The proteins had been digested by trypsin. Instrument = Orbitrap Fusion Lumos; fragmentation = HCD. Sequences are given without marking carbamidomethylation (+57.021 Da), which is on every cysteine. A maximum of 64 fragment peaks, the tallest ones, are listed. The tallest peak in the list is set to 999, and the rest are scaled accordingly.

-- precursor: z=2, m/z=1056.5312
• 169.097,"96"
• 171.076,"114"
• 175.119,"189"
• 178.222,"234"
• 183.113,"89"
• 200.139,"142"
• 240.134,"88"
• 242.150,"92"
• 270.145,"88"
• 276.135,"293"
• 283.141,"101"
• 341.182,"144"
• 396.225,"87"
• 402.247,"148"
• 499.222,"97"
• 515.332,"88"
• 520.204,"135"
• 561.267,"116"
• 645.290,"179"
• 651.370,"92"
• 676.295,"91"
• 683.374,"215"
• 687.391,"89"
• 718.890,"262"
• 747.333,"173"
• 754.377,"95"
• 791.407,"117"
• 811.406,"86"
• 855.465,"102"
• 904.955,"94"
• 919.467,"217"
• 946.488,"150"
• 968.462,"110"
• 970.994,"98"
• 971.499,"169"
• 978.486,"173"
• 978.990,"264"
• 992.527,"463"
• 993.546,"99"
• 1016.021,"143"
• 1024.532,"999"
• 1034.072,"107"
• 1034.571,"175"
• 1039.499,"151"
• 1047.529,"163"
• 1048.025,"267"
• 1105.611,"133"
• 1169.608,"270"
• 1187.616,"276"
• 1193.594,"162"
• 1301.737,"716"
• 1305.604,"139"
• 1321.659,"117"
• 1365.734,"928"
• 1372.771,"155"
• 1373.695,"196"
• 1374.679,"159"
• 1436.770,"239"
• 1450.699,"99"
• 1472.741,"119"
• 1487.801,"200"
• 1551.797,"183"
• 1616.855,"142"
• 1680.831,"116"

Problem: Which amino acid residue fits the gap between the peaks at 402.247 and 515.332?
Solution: The residue mass of leucine or isoleucine (L/I) is 113.084, which matches the gap of 113.085.

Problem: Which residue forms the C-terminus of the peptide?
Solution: Arginine, written R.

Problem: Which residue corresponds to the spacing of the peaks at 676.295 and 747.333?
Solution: The distance between the peaks is 71.038, which fits the residue mass of alanine (A), 71.037.

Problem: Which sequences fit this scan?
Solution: GVFQEDAPVIHQEM(ox)IGGLR 99%

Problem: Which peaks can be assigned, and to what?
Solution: y1 (175.119); y4 (402.247); y5 (515.332); int(FQED) (520.204); b5 (561.267); y12-CH4SO^2 (651.370); b6 (676.295); y12^2 (683.374); y13^2 (718.890); b7 (747.333); y7 (791.407); y8-CH4SO (855.465); y16^2 (904.955); y8 (919.467); y17-CH4SO^2 (946.488); y17^2 (978.486); y17^2 13C (978.990); y9-CH4SO (992.527); precursor-CH4SO^2 (1024.532); precursor-H2O^2 (1047.529); precursor-NH3^2 (1048.025); y10-CH4SO (1105.611); y10 (1169.608); b11 (1193.594); y12-CH4SO (1301.737); b12 (1321.659); y12 (1365.734); y13-CH4SO (1372.771); y13 (1436.770); b13 (1450.699); y14-CH4SO (1487.801); y14 (1551.797); y15 (1680.831)

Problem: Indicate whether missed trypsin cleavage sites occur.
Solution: Missed sites: 0.

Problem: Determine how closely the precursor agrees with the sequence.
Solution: The calculated m/z equals 1056.5308; accordingly, the error equals +0.4 ppm.